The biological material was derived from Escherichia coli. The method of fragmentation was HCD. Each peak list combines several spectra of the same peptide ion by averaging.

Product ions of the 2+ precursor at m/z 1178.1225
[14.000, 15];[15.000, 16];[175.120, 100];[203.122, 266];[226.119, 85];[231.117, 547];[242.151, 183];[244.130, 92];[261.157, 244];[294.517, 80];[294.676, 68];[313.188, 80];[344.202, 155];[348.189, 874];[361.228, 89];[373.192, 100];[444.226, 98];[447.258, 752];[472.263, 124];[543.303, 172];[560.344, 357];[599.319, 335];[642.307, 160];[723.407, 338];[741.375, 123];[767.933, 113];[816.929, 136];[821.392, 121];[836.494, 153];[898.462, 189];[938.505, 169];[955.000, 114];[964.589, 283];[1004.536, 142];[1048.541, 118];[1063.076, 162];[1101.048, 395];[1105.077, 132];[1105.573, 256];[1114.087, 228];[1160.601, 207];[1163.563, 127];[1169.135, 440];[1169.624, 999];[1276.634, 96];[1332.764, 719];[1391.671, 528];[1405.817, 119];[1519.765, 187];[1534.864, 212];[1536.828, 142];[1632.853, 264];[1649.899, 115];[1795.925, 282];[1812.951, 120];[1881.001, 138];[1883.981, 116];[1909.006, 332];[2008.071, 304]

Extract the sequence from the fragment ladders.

Precursor m/z 1178.1225, charge 2+, neutral mass 2354.230 Da.

We read the y series from the C-terminus, starting from water plus a proton (19.018):
y2 261.157: +242.139 = a gap that could be E + L/I, or K + N
y3 348.189: +87.032 = S
y4 447.258: +99.069 = V
y5 560.344: +113.086 = L/I
y6 723.407: +163.063 = Y
y7 836.494: +113.087 = L/I
y8 964.589: +128.095 = K
y ion 1405.817: +441.228 = unidentified residues
y ion 1534.864: +129.047 = E
y ion 1649.899: +115.035 = D
y ion 1812.951: +163.052 = Y
y ion 1883.981: +71.030 = A
Remainder from the last y ion to MH+: 471.26 = unidentified residues

Reading the b ions from the N-terminus, with a proton (1.007) as the start:
b2 231.117: +230.110 = a gap that could be E + T, or M + V
b3 344.202: +113.085 = L/I
b4 472.263: +128.061 = Q
b5 543.303: +71.040 = A
b7 821.392: +278.089 = a gap that could be D + Y, or F + M, or M + M(+15.99)
b ion 1163.563: +342.171 = a gap that could be R + W
b ion 1276.634: +113.071 = L/I
b ion 1391.671: +115.037 = D
b ion 1519.765: +128.094 = K
b ion 1632.853: +113.088 = L/I
b ion 1795.925: +163.072 = Y
b ion 1909.006: +113.081 = L/I
b ion 2008.071: +99.065 = V
From the end of the b ladder to the whole peptide (MH+, less water): 329.16 = unidentified residues

Between the cleavages of b 1163.563 and y 1405.817, by the precursor mass: 213.14 = a gap that could be G + R

From these steps alone: {230.110}LQAYDE{213.14}LDKLYLVS{242.139}. L is written for L/I.

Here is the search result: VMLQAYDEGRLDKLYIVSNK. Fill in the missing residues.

230.110: VM, 230.109 by calculation
213.14: GR, 213.123 by calculation
242.139: NK, 242.138 by calculation
The peptide's calculated mass is 2354.230 Da.

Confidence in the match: 99%
Peak labels:
m/z 261.157: y_2
m/z 348.189: y_3
m/z 447.258: y_4
m/z 560.344: y_5
m/z 723.407: y_6
m/z 836.494: y_7
m/z 964.589: y_8
m/z 1405.817: y_12
m/z 1534.864: y_13
m/z 767.933: y_13 2+
m/z 1649.899: y_14
m/z 1812.951: y_15
m/z 1883.981: y_16
m/z 1063.076: y_18 2+
m/z 231.117: b_2
m/z 344.202: b_3
m/z 472.263: b_4
m/z 543.303: b_5
m/z 821.392: b_7
m/z 1163.563: b_10
m/z 1276.634: b_11
m/z 1391.671: b_12
m/z 1519.765: b_13
m/z 1632.853: b_14
m/z 816.929: b_14 2+
m/z 1795.925: b_15
m/z 898.462: b_15 2+
m/z 1909.006: b_16
m/z 955.000: b_16 2+
m/z 2008.071: b_17
m/z 1004.536: b_17 2+
m/z 1105.077: b_19 2+
m/z 244.130: y_2-NH3
m/z 203.122: a_2
m/z 1881.001: a_16
m/z 1169.135: precursor-H2O 2+
m/z 1169.624: precursor-NH3 2+
m/z 242.151: internal-LQ
m/z 313.188: internal-LQA
m/z 373.192: internal-MLQ
m/z 444.226: internal-MLQA
m/z 1105.573: b_19 2+ iso1